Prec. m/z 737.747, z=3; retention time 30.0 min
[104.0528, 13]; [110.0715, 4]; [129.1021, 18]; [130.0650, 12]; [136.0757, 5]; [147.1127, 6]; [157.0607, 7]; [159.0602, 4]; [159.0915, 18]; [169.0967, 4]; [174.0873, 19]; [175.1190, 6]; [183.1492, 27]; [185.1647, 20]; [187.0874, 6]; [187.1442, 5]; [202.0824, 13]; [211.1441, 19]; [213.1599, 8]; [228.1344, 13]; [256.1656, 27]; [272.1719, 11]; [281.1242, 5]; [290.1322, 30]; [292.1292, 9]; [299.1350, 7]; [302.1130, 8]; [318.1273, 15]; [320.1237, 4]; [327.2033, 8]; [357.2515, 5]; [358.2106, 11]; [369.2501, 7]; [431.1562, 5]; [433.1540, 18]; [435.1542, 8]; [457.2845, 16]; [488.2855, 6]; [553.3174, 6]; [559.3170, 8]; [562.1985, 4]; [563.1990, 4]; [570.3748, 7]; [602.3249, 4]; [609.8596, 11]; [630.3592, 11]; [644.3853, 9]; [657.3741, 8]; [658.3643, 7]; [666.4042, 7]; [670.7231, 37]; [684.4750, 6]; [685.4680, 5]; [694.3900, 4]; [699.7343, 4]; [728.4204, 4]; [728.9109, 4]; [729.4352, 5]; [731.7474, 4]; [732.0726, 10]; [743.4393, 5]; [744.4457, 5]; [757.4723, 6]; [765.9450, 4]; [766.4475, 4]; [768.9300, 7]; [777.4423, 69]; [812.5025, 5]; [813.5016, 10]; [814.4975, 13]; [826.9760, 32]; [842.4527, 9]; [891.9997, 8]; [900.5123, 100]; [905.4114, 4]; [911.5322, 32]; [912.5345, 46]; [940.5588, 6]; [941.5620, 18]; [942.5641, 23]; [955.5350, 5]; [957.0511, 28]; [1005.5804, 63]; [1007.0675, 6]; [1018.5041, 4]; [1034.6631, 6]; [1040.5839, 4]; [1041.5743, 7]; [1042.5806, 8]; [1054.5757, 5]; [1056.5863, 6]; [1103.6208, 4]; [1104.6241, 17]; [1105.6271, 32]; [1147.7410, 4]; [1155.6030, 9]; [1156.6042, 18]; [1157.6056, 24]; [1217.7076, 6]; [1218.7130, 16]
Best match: NSPIFVPERETALLNKLNR
Conf.: firm
Other possibilities: none close
Modifications: none | Cleavages seen: 10 of 18 | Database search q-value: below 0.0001 | Taxon: Akkermansia muciniphila | Neutral mass: 2210.219 Da
Matched peaks: 174.0873 a2, 175.1190 y1, 202.0824 b2, 281.1242 b3-H2O, 299.1350 b3, 358.2106 internal PIF, 457.2845 internal PIFV, 644.3853 y5, 670.7231 y17^3, 699.7343 y18^3, 728.9109 y12^2, 731.7474 precursor-H2O^3, 732.0726 precursor-NH3^3, 757.4723 y6, 768.9300 y13-NH3^2, 777.4423 y13^2, 826.9760 y14^2, 891.9997 y15-NH3^2, 900.5123 y15^2, 957.0511 y16^2, 1005.5804 y17^2, 1040.5839 y18-NH3^2
Further peaks fit a co-eluting peptide: MWDEPALAAAQAAK, 2+, precursor 736.87. Ions: 147.1127 y1, 318.1273 b2, 433.1540 b3, 488.2855 y5, 559.3170 y6, 562.1985 b4, 630.3592 y7, 743.4393 y8, 911.5322 y10, 1155.6030 y12

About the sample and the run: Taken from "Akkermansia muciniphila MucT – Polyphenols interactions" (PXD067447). Sampled organism(s): Akkermansia muciniphila ATCC BAA-835. Recorded for this sample: strain: MucT (ATCC BAA-835); material: cells; medium: basal medium; treatment: vehicle control; time: 21 h. Peptides were produced with trypsin as the protease. Acquired on Orbitrap Exploris 480 with HCD.